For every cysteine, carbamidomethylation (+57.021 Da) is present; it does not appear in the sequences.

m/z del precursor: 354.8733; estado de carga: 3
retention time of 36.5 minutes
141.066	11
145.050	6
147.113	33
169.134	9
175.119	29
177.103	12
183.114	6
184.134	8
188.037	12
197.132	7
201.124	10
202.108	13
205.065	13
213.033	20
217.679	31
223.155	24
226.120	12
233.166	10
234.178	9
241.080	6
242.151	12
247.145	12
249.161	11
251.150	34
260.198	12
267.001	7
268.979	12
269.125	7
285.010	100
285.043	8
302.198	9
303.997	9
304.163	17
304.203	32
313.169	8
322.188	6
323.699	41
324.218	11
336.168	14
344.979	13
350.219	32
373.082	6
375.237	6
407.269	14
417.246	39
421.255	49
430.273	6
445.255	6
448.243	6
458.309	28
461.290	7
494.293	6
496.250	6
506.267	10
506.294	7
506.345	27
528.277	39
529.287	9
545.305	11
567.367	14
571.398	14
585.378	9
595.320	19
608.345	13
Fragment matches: 421.26: b(4), 528.28: y(4)-NH3, 417.25: y(3), 251.15: b(2), 350.22: b(3), 175.12: y(1), 223.16: a(2), 304.16: y(2), 545.31: y(4), 313.17: y(5)-NH3++
Candidate peptides:
* LHVAPQLER - very high
Elemental formula: C47H79N15O13; Precursor mass error: -0.1 ppm; Intensity explained: 27%; Cleavages seen: 7 of 8; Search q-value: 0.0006; From protein: Polynucleotide kinase 3'-phosphatase (PNKP, A0AAA9TS03); Location: 492-500; Protein's organism: Bos taurus; Precursor neutral mass: 1061.598 Da; Order not fixed by the main ion series: L1-H2

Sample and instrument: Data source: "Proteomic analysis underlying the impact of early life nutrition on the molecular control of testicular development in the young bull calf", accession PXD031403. Species of origin: Bos taurus. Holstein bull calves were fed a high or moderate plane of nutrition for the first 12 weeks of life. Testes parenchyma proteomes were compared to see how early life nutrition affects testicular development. Recorded for this sample: material: testes parenchyma. The sample was digested using trypsin. The spectra come from Q Exactive, and fragmentation was by HCD.